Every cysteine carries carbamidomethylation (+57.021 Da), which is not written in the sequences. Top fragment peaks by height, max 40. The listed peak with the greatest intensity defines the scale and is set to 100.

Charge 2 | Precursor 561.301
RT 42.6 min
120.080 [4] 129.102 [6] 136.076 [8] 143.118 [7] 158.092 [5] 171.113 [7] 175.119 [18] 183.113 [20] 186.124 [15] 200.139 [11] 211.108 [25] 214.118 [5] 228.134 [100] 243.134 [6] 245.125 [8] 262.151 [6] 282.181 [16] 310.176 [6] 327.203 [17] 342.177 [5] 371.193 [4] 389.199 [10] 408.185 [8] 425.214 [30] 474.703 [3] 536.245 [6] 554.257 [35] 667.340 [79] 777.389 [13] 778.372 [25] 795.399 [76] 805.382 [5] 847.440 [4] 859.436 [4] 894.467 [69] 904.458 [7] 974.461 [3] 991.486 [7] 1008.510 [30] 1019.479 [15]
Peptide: LNVQLEYSR (0.99)
Intensity explained: 86% | From protein: Structural maintenance of chromosomes protein 1B (SMC1B, Q8NDV3) | Position in protein: 817-825 | Stretches of unproven order: none
Explained peaks:
Y immonium 136.076
y1-NH3 158.092
y1 175.119
int. NV-CO 186.124
a2 200.139
b2-NH3 211.108
int. NV 214.118
b2 228.134
int. LE 243.134
y2-NH3 245.125
y2 262.151
b3-NH3 310.176
b3 327.203
int. NVQ 342.177
int. QLE 371.193
y6-H2O++ 389.199
y3-NH3 408.185
y3 425.214
y4-H2O 536.245
y4 554.257
y5 667.340
y6-H2O 777.389
y6-NH3 778.372
y6 795.399
y7 894.467
y8-NH3 991.486
y8 1008.510

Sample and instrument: The sample originates from Homo sapiens. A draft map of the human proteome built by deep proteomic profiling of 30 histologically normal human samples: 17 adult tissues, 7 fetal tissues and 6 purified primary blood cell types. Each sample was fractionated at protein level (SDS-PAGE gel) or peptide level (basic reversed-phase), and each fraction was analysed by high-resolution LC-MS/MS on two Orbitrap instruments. Sample details: clinical group: histologically normal; time: fetal; material: ovary; extract: basic reversed-phase peptide fractionation; method: basic reversed-phase fractionation, LTQ Orbitrap Elite; fraction: 09. Digestion of the proteins employed trypsin. The peptide ions were fragmented by HCD.